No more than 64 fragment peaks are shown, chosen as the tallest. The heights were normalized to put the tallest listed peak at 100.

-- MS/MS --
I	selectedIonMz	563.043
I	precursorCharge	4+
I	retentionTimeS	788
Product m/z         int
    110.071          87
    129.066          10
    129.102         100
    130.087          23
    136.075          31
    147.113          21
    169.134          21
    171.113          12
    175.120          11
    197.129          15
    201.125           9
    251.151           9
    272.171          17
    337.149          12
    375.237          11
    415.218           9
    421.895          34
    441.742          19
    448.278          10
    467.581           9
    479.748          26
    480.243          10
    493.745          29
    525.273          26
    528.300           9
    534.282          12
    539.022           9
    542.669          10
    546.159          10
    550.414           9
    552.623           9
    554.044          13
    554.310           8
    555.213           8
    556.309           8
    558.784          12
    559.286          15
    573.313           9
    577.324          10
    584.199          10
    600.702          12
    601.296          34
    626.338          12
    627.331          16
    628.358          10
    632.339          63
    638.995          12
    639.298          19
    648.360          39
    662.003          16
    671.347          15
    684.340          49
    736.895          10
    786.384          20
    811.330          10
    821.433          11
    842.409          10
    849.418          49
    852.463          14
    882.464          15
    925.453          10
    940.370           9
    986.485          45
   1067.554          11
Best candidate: (pyro)-EQDQRPLHPVANPHAEISTK (65%); something unlisted (35%)
Observed mass: 2248.143 Da
Annotation: 110.07 [imm(H)], 129.10 [y1-H2O], 130.09 [y1-NH3], 147.11 [y1], 169.13 [PV-CO internal], 171.11 [VA internal], 197.13 [PV internal], 201.13 [IS internal], 251.15 [LH internal], 421.90 [y12 3+], 441.74 [y8 2+], 448.28 [y4], 467.58 [y13 3+], 493.75 [b8 2+], 525.27 [y10-H2O 2+], 534.28 [y10 2+], 558.78 [precursor-NH3 4+], 577.32 [y5], 601.30 [b16 3+], 627.33 [b11 2+], 632.34 [y12 2+], 639.00 [b17 3+], 648.36 [y6], 684.34 [b12 2+], 821.43 [a7], 849.42 [b7], 882.46 [y8], 986.49 [b8], 1067.55 [y10]

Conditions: Species sampled: Homo sapiens. Sample details: material: cell lysate affinity pull-down. The peptides result from digestion with trypsin. Setup: Q Exactive Plus, HCD.